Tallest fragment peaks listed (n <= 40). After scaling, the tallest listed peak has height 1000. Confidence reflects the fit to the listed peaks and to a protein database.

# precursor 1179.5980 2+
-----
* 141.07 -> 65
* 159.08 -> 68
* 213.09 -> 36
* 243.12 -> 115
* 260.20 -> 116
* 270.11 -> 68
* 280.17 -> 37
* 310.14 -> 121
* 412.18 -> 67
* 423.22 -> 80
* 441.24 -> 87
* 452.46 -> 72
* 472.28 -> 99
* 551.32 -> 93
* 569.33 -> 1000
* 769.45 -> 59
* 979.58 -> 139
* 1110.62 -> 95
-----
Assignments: b2-H2O (141.07), b2 (159.08), int. PD (213.09), y2 (260.20), b3-H2O (270.11), int. PPD (310.14), b5-H2O (412.18), int. LPPD (423.22), y4 (472.28), y5-H2O (551.32), y5 (569.33), y7 (769.45), y9 (979.58), y10 (1110.62)
Plausible peptides: {"GTEAAGTTMWEIMPISLPPDLK": "fairly high"}
Calculated monoisotopic mass: 2357.1647 Da
Mass error: +7.1 ppm
Matched intensity: 87%
Bonds covered: 7 of 21
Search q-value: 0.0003
Precursor neutral mass: 2357.181 Da
Order taken from the database: G1-T2, E3-I12, P14-I15, S16-L17, P19-D20, L21-K22

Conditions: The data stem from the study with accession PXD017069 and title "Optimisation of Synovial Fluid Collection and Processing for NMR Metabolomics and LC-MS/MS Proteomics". The sample was sourced from Equus caballus. Experimental condition: material: synovial fluid; digestion: Lys-C then trypsin. Peptides were generated by digestion with trypsin. Instrument for these spectra: Q Exactive.